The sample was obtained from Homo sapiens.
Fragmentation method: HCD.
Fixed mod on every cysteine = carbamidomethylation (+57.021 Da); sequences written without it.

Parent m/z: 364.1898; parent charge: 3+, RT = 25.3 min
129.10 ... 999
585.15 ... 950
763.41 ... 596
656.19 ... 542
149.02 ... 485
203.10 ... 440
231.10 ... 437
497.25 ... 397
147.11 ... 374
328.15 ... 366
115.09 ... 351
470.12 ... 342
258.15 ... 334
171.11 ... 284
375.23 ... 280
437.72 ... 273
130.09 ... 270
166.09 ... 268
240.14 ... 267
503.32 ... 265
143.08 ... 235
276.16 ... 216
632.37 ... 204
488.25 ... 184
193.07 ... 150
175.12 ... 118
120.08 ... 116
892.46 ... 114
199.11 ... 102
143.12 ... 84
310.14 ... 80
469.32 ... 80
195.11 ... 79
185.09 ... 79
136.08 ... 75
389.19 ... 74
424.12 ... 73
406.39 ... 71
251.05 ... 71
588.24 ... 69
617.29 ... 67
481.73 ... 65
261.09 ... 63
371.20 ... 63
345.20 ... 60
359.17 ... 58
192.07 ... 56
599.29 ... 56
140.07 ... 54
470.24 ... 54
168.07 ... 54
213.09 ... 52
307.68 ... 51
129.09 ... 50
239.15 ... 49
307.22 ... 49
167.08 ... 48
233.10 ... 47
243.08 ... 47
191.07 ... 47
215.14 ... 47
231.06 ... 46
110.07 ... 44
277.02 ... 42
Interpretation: PTEMEKVEK
Match probability: 0.99
Modifications: none
Formula: C46H79N11O17S
Theoretical neutral mass: 1089.5376 Da
Precursor error: +9.1 ppm
Bond coverage: 8 of 8
Protein's organism: Homo sapiens
Precursor neutral mass: 1089.548 Da
Explained peaks:
y1-18: 129.10
y1-17: 130.09
y1: 147.11
a2: 171.11
b2: 199.11
y2-18: 258.15
y2: 276.16
y5-18^2: 307.68
b3-18: 310.14
b3: 328.15
y3: 375.23
MEK internal: 389.19
y7-18^2: 437.72
y8-18^2: 488.25
y8^2: 497.25
y4: 503.32
b5: 588.24
y5: 632.37
y6: 763.41
y7: 892.46